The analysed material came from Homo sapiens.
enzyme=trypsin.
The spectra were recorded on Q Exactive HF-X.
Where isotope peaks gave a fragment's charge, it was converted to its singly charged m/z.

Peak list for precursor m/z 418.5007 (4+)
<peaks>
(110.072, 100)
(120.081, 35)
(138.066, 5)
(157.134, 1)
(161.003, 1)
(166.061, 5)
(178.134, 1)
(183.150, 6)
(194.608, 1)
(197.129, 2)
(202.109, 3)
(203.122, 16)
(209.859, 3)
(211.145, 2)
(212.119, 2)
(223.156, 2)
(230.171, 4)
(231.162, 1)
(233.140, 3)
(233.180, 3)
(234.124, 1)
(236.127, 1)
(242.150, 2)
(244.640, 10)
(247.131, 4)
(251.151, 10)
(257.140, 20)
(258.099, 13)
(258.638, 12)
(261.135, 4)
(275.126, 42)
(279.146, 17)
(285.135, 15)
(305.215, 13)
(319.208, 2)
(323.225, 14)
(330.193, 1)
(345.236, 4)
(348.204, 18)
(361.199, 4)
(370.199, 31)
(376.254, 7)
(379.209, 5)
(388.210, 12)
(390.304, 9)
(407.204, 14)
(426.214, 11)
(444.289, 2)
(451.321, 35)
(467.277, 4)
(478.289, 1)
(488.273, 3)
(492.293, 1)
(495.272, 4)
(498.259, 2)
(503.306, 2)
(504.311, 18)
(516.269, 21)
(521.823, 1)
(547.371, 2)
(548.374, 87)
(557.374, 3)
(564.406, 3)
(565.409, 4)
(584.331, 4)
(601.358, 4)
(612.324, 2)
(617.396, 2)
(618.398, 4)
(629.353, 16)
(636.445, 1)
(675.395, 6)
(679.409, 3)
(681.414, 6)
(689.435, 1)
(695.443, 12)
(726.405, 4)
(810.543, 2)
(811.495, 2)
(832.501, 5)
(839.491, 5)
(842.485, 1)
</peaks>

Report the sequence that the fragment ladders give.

The neutral mass is 1669.974 Da for the 4+ precursor at m/z 418.5007.

For the y series, read from the C-terminus and start from water plus a proton (19.018):
y1 451.321: +432.303 = K(+304.21)
y2 548.374: +97.053 = P
y3 695.443: +147.069 = F
y4 832.501: +137.058 = H
MH+ exceeds the last y ion by 838.48, corresponding to a gap, left open

The b ions, taken from the N-terminus, build up from a proton (1.007):
b2 275.126: +274.119 = tentatively H + H
b3 388.210: +113.084 = L/I
b4 516.269: +128.059 = Q
b5 629.353: +113.084 = L/I
b6 726.405: +97.052 = P
b7 839.491: +113.086 = L/I

That gives [gap 274.119]LQLPLHFPK[TMTpro]; these steps do not settle the rest. I and L are not distinguished.

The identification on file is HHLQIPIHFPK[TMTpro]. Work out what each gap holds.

274.119 = HH (calculated 274.118)
The peptide's calculated mass is 1669.974 Da.

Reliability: very strong, 99%
Fragment ions:
imm. H: 110.072
y2: 548.374
b2: 275.126
y1: 451.321
imm. F: 120.081
b3-H2O: 370.199
b4: 516.269
int(HF-CO): 257.140
int(PIH): 348.204
b5: 629.353
int(HF): 285.135
tag ion: 305.215
b4 2+: 258.638
b3: 388.210
y3: 695.443
int(HL): 251.151
int(IP-CO): 183.150
int(HLQ): 379.209
b7: 839.491
y4: 832.501
b2 2+: 138.066
b6: 726.405
a2: 247.131
a5: 601.358
int(PIHF): 495.272
a4: 488.273
int(HL-CO): 223.156
b4-H2O: 498.259
b5-NH3: 612.324
int(IP): 211.145
int(LQ): 242.150
a7: 811.495
y6 2+: 521.823
int(HLQI): 492.293
b3 2+: 194.608